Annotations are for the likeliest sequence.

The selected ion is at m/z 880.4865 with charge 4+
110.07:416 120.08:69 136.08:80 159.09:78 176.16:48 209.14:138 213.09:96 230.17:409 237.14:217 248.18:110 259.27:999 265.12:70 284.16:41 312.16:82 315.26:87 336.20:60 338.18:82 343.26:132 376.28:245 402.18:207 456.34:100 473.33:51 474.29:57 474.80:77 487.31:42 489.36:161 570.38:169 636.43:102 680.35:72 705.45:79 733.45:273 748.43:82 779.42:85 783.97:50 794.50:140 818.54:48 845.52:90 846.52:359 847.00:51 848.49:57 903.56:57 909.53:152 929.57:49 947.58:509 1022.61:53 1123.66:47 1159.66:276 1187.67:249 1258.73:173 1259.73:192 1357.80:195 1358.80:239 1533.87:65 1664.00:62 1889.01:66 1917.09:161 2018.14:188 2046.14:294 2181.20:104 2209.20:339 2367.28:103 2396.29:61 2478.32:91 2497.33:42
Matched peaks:
ion	m/z
y1	376.28
y2	489.36
y3	636.43
y5	794.50
y6	909.53
y7	1022.61
y8	1123.66
b3	845.52
b6	1187.67
b13	2396.29
b14	2497.33
imm F	120.08
imm Y	136.08
imm W	159.09
tag ion	230.17
ID: [TMT6plex]-EK[TMT6plex]EINDFK[TMT6plex]PEEYWTIDGTFLK[TMT6plex] (0.90)
Modifications: a TMT 6/10/11-plex tag on the N-terminus, a TMT 6/10/11-plex tag on K2, a TMT 6/10/11-plex tag on K8 and a TMT 6/10/11-plex tag on K21 | Matched intensity: 21% | Backbone bonds with an ion: 9 of 20 | Observed mass: 3517.917 Da | Residues whose order the peaks leave open: E1-E3, I4-D6, F7-W13, G17-T18

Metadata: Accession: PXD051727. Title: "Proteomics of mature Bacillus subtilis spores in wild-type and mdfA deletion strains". Species of origin: Bacillus subtilis PY79. The sample: strain: PY79; material: mature spores; extract: high pH reversed-phase peptide fraction; fraction: 5. Digest: trypsin. MS/MS acquired on Orbitrap Fusion.